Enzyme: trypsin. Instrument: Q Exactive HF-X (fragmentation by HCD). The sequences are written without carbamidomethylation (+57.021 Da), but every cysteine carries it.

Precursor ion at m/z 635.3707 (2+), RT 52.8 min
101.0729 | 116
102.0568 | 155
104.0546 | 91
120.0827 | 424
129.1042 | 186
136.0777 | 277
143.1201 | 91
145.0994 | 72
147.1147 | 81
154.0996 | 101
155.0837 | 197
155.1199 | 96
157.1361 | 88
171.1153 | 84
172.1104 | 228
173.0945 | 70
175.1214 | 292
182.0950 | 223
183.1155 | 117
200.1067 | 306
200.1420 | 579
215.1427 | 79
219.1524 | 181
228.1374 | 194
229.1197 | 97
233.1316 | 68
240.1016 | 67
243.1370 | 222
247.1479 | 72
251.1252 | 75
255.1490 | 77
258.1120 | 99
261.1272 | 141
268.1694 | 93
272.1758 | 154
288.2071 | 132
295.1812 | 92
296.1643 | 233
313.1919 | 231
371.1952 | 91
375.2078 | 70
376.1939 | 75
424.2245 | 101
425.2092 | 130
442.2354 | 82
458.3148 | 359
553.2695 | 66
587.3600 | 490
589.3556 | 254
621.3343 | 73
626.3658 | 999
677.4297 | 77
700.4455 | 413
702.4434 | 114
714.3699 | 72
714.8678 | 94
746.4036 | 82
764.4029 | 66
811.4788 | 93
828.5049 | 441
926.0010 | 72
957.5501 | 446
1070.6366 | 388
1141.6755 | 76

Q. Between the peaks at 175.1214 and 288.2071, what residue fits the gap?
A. The interval measures 113.0857 and matches leucine or isoleucine (L/I), residue mass 113.0841.

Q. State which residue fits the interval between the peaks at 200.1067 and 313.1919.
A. The separation is 113.0852, consistent with leucine or isoleucine (L/I) at residue mass 113.0841.

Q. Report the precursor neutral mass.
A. Result 1268.727 Da; calc: (m/z − 1.00728) × 2.

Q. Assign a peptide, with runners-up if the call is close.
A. QALEQIEGIIR
Conf.: near certain

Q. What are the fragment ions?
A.
101.07	a1
102.06	imm(E)
143.12	int. GI-CO
171.12	int. GI
172.11	a2
175.12	y1
182.10	b2-H2O
200.11	b2
215.14	int. LE-CO
240.10	int. EQ-H2O
243.14	int. LE
258.11	int. EQ
288.21	y2
295.18	b3-H2O
296.16	b3-NH3
313.19	b3
371.20	int. LEQ
424.22	b4-H2O
425.21	b4-NH3
442.24	b4
458.31	y4
553.27	b5-NH3
587.36	y5
626.37	parent-H2O++
700.45	y6
811.48	y7-NH3
828.50	y7
957.55	y8
1070.64	y9
1141.68	y10